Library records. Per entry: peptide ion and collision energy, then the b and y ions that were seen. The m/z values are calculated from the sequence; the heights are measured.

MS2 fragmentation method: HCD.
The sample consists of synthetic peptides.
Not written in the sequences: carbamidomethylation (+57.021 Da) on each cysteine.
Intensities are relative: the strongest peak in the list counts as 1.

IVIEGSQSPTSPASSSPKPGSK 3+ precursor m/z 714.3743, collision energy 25
> 147.113	0.010 [y1]
> 213.160	1.000 [b2]
> 234.145	0.006 [y2]
> 291.166	0.005 [y3]
> 307.187	0.004 [y6^2+]
> 326.244	0.265 [b3]
> 350.703	0.008 [y7^2+]
> 388.219	0.139 [y4]
> 394.219	0.005 [y8^2+]
> 437.735	0.016 [y9^2+]
> 455.286	0.172 [b4]
> 512.308	0.051 [b5]
> 516.314	0.004 [y5]
> 521.780	0.146 [y11^2+]
> 565.296	0.058 [y12^2+]
> 599.340	0.037 [b6]
> 613.367	0.072 [y6]
> 615.820	0.025 [y13^2+]
> 664.346	0.572 [y14^2+]
> 700.399	0.040 [y7]
> 707.862	0.569 [y15^2+]
> 727.398	0.052 [b7]
> 771.892	0.160 [y16^2+]
> 787.431	0.035 [y8]
> 814.430	0.064 [b8]
> 815.408	0.223 [y17^2+]
> 843.918	0.854 [y18^2+]
> 874.463	0.049 [y9]
> 908.440	0.605 [y19^2+]
> 945.500	0.017 [y10]
> 964.982	0.646 [y20^2+]
> 1012.531	0.008 [b10]
> 1014.516	0.037 [y21^2+]
> 1042.553	0.109 [y11]
> 1099.563	0.009 [b11]
> 1129.585	0.026 [y12]
> 1230.632	0.008 [y13]
> 1327.685	0.063 [y14]
> 1414.717	0.020 [y15]

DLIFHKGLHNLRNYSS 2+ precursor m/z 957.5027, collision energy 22
> 229.118	0.095 [b2]
> 342.202	0.199 [b3]
> 626.330	0.349 [b5]
> 644.841	0.068 [y11^2+]
> 644.862	0.068 [b11^2+]
> 713.371	0.547 [y12^2+]
> 722.912	0.248 [b12^2+]
> 739.373	0.088 [y6]
> 754.425	0.731 [b6]
> 779.934	0.224 [b13^2+]
> 786.905	0.688 [y13^2+]
> 811.446	0.072 [b7]
> 843.447	0.226 [y14^2+]
> 853.416	0.237 [y7]
> 861.465	0.546 [b14^2+]
> 899.989	1.000 [y15^2+]
> 904.981	0.610 [b15^2+]
> 924.530	0.262 [b8]
> 990.475	0.301 [y8]
> 1061.589	0.117 [b9]
> 1103.559	0.085 [y9]
> 1160.581	0.754 [y10]
> 1288.676	0.261 [y11]

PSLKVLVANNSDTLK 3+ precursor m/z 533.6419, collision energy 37
> 147.113	1.000 [y1]
> 185.092	0.735 [b2]
> 260.197	0.483 [y2]
> 263.173	0.110 [b5^2+]
> 298.176	0.445 [b3]
> 319.715	0.287 [b6^2+]
> 361.245	0.812 [y3]
> 369.250	0.217 [b7^2+]
> 404.768	0.035 [b8^2+]
> 426.271	0.644 [b4]
> 461.790	0.043 [b9^2+]
> 476.271	0.458 [y4]
> 518.811	0.036 [b10^2+]
> 525.340	0.658 [b5]
> 563.304	0.628 [y5]
> 638.424	0.607 [b6]
> 651.375	0.126 [y12^2+]
> 677.346	0.699 [y6]
> 737.492	0.202 [b7]
> 791.389	0.710 [y7]
> 808.529	0.108 [b8]
> 862.427	0.996 [y8]
> 922.572	0.039 [b9]
> 961.495	0.243 [y9]
> 1074.579	0.213 [y10]
> 1173.647	0.097 [y11]

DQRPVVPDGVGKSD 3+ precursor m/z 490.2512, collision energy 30
> 134.045	0.071 [y1]
> 221.077	0.071 [y2]
> 244.093	0.027 [b2]
> 298.661	0.076 [b5^2+]
> 348.195	0.025 [b6^2+]
> 349.172	0.045 [y3]
> 387.685	1.000 [y8^2+]
> 400.194	0.088 [b3]
> 406.193	0.260 [y4]
> 437.219	0.014 [y9^2+]
> 497.247	0.018 [b4]
> 505.262	0.042 [y5]
> 562.283	0.284 [y6]
> 596.315	0.677 [b5]
> 613.330	0.026 [y12^2+]
> 677.310	0.261 [y7]
> 695.383	0.840 [b6]
> 774.363	0.417 [y8]
> 907.463	0.015 [b8]
> 964.485	0.035 [b9]

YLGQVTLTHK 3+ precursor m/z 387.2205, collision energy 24
> 147.113	0.131 [y1]
> 193.113	0.012 [y3^2+]
> 249.655	0.040 [y4^2+]
> 277.155	0.339 [b2]
> 284.172	0.243 [y2]
> 300.179	0.115 [y5^2+]
> 334.176	0.031 [b3]
> 349.713	0.097 [y6^2+]
> 385.219	0.388 [y3]
> 413.743	0.057 [y7^2+]
> 442.253	0.928 [y8^2+]
> 462.235	0.195 [b4]
> 498.303	0.539 [y4]
> 498.795	0.498 [y9^2+]
> 561.303	0.085 [b5]
> 599.351	1.000 [y5]
> 662.351	0.010 [b6]
> 698.420	0.689 [y6]
> 826.478	0.034 [y7]
> 883.500	0.105 [y8]